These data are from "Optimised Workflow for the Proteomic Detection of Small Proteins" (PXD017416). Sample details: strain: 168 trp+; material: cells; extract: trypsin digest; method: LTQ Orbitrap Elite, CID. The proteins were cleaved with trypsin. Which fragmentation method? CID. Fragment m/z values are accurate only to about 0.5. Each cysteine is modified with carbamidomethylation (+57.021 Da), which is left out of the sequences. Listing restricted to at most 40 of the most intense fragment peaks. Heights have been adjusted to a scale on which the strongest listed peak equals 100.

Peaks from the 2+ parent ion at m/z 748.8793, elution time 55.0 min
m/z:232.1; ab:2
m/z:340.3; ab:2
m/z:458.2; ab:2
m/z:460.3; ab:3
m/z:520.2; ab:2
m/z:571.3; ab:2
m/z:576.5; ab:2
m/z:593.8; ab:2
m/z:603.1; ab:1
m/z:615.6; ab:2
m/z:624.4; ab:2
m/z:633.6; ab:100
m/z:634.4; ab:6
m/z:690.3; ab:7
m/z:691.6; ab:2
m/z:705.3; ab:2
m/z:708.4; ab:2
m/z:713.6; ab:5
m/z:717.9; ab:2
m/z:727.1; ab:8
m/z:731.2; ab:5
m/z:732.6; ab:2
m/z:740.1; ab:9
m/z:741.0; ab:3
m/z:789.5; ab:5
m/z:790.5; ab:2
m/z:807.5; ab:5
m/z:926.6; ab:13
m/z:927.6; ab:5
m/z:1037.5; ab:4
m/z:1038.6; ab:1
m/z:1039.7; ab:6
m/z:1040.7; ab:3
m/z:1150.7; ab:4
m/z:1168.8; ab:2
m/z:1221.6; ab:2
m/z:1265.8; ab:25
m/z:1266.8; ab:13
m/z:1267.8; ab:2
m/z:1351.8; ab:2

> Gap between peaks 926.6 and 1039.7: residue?
A residue mass of 113.1, that of leucine or isoleucine (L/I), matches the observed gap of 113.1.

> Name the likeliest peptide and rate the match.
#1 ACPELHVTEIAEK 90%

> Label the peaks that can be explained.
633.6 = y11++ | 1265.8 = y11+ | 1266.8 = y11+ M+1 | 926.6 = y8+ | 740.1 = prec-H2O++ | 1039.7 = y9+ | 927.6 = y8+ M+1 | 713.6 = y12++ | 807.5 = b7+ | 1037.5 = b9+ | 1040.7 = y9+ M+1 | 460.3 = y4+ | 708.4 = b6+ | 232.1 = b2+ | 624.4 = y11-H2O++ | 458.2 = b4+ | 1038.6 = b9+ M+1

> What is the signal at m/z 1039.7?
The ion y9+ accounts for m/z 1039.7: the last 9 residues (LHVTEIAEK), charge 1+.

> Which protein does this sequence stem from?
Dimodular nonribosomal peptide synthase (dhbF, P45745), residues 1125 to 1137.